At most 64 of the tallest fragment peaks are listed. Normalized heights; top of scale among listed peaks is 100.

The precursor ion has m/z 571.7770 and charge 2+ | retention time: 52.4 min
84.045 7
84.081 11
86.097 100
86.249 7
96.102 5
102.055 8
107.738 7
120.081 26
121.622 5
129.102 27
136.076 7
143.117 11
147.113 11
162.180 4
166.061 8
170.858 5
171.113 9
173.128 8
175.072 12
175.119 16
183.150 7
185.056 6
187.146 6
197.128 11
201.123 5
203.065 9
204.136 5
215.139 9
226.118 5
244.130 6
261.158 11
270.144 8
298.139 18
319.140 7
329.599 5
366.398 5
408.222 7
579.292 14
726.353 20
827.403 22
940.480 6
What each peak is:
ion	m/z
y1 +K	147.113
y2 +N	261.158
y3 +F	408.222
y5 +GN	579.292
y6 +F	726.353
y7 +T	827.403
y8 +L	940.480
b2 +DS	203.065
y1-H2O	129.102
y2-NH3	244.130
b2-H2O	185.056
b3-H2O	298.139
a2	175.072
internal-SL-CO	173.128
internal-LT-CO	187.146
internal-LT-H2O	197.128
internal-SL	201.123
internal-LT	215.139
internal-FGN	319.140
imm K-NH3	84.081
imm L/I	86.097
imm F	120.081
Proposed peptide: DSLTFGNFNK - 0.99
Modified residues: none; Precursor error: -0.8 ppm; Share of listed intensity explained: 73%; From protein: Peptidase S8/S53 domain-containing protein (ASPBRDRAFT_54314, A0A1L9ULD7); Position in protein: 155-164; Species: Aspergillus brasiliensis; Measured neutral mass: 1141.539 Da; Residues the ladder does not order: D1-S2, G6-N7

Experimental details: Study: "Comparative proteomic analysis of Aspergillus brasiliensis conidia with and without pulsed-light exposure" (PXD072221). Material from Aspergillus brasiliensis CBS 101740 was analysed. Sample details: strain: CBS 101740; material: conidia; treatment: pulsed light; dose: 1.24 J/cm2. Digestion protease: trypsin. MS/MS acquired on Q Exactive HF.